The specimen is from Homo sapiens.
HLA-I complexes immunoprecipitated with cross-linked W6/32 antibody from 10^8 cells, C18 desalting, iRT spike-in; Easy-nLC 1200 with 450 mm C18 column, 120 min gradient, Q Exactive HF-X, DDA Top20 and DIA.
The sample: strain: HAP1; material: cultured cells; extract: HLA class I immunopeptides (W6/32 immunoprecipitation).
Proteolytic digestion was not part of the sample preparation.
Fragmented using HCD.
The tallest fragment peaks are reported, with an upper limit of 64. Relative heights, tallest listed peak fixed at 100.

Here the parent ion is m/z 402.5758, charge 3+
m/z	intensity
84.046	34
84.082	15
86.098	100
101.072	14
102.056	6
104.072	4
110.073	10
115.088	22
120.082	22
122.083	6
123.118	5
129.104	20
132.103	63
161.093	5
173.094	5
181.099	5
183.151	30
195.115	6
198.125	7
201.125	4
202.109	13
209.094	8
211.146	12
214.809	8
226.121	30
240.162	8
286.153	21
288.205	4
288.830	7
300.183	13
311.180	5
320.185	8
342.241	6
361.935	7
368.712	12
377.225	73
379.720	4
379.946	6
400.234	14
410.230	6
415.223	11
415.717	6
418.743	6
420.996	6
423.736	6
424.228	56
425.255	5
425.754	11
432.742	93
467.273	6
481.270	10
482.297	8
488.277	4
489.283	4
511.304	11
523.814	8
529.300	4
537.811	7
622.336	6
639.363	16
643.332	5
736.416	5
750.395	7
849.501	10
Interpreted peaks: immonium E-18 (84.05); immonium K-17 (84.08); immonium L/I (86.10); immonium Q (101.07); immonium E (102.06); y(1) (132.10); int PL-28 (183.15); int QP-28 (198.13); int PL (211.15); int QP (226.12); b(2) (286.15); b(5)-18^2+ (311.18); b(5)^2+ (320.19); y(3) (342.24); b(6)^2+ (368.71); b(7)-18^2+ (423.74); b(7)-17^2+ (424.23); b(7)^2+ (432.74); b(8)^2+ (481.27); b(4) (511.30); b(9)-17^2+ (529.30); b(9)^2+ (537.81); b(5)-17 (622.34); b(5) (639.36); b(6) (736.42)
Proposed peptide: REPKQPQPLL
Estimated probability: 0.99
Modifications: none; Theoretical neutral mass: 1204.6928 Da; Taxon: Homo sapiens; Measured neutral mass: 1204.706 Da; Order not shown by the fragments: R1-E2, P3-K4